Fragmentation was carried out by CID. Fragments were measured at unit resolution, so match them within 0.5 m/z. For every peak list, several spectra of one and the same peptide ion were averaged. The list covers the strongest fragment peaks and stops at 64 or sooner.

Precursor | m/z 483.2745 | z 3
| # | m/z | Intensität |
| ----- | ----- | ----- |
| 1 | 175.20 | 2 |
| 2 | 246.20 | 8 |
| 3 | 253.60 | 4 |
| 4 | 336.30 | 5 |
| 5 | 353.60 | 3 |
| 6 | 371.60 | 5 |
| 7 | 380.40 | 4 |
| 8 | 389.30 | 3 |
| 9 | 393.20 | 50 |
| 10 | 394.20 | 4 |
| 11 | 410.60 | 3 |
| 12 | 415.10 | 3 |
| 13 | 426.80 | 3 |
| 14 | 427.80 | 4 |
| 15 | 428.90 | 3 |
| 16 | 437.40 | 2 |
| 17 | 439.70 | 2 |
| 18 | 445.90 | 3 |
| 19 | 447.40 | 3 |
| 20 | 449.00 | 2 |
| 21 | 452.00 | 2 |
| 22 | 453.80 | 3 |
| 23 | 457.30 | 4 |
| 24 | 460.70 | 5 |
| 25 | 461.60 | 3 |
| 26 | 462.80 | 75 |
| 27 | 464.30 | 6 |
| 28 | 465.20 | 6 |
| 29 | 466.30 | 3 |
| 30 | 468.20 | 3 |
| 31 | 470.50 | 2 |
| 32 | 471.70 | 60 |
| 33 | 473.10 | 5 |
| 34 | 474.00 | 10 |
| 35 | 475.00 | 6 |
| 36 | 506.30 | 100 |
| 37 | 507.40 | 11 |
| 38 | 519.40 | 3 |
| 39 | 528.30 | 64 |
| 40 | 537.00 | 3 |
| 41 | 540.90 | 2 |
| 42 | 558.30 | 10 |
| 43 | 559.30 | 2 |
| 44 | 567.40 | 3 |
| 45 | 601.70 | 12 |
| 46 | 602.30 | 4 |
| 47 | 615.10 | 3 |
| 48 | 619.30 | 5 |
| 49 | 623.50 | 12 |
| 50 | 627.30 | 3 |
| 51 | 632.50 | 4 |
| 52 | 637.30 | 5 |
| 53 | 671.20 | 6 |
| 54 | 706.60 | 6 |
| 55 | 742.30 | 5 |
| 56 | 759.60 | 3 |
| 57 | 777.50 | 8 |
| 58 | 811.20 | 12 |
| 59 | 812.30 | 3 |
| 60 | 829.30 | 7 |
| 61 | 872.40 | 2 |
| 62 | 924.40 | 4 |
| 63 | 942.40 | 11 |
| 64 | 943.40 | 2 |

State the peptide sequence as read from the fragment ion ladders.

Neutral mass 1446.802 Da (precursor m/z 483.2745, 3+).

Beginning at water plus a proton (19.018), read the y ions from the C-terminus:
y1 175.20: +156.18 = R
y2 246.20: +71.00 = A
y3 393.20: +147.00 = F
y4 506.30: +113.10 = L/I
y5 619.30: +113.00 = L/I
y7 777.50: +158.20 = a gap that fits A + S, or G + T (order open)
Step from the final y ion to the whole peptide (MH+): 670.31 = a stretch of undetermined residues

b-ion series, N-terminus onward, starting at 1.007 (a proton):
b? 558.30: +557.29 = a stretch of undetermined residues
b? 671.20: +112.90 = L/I
b? 742.30: +71.10 = A
b? 829.30: +87.00 = S
b? 942.40: +113.10 = L/I

Sequence with mass gaps: (557.29 Da)LASLLFAR. Leu and Ile weigh the same, so both are written L.

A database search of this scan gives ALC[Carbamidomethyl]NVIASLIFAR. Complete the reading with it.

ALC[Carbamidomethyl]NV accounts for the 557.29 gap (calc. 557.263).
Total: 1446.802 Da calculated, 1446.802 Da from the precursor.

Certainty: 0.99
Identified fragments:
- y4, 506.30
- b9-H2O^2, 462.80
- b10^2, 528.30
- b9^2, 471.70
- y3, 393.20
- y11-H2O^2, 623.50
- b11^2, 601.70
- b9, 942.40
- y4+i, 507.40
- b5, 558.30
- y7, 777.50
- y2, 246.20
- b8, 829.30
- b6, 671.20
- y5, 619.30
- b7, 742.30
- y3+i, 394.20
- y11^2, 632.50
- y7^2, 389.30
- y8^2, 445.90
- b9+i, 943.40
- y1, 175.20
- b5+i, 559.30